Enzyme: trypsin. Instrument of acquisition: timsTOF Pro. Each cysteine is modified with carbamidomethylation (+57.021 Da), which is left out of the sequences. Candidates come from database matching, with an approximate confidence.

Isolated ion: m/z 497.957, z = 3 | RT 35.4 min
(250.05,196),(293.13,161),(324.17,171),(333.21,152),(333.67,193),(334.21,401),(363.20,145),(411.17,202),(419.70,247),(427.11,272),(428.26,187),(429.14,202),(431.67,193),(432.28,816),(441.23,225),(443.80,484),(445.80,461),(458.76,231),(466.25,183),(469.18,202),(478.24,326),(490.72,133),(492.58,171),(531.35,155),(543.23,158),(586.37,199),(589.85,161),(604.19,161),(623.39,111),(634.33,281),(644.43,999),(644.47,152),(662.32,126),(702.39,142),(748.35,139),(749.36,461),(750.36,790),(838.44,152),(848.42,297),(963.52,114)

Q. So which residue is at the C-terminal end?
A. Lysine [K].

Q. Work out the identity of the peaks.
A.
- 333.21: y3 +SVK
- 432.28: y4 +V
- 531.35: y5 +V
- 644.43: y6 +I
- 478.24: b4
- 634.33: b6 +VG
- 749.36: b7 +D
- 848.42: b8 +V

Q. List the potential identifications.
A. RYASVGDVIVVSVK (prob. 99%)

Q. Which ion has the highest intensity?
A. m/z 644.43 is y6: the last 6 residues (IVVSVK), charge 1+.

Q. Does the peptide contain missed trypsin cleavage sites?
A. missed=1; after R1.

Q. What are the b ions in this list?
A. b4, b6, b7 and b8.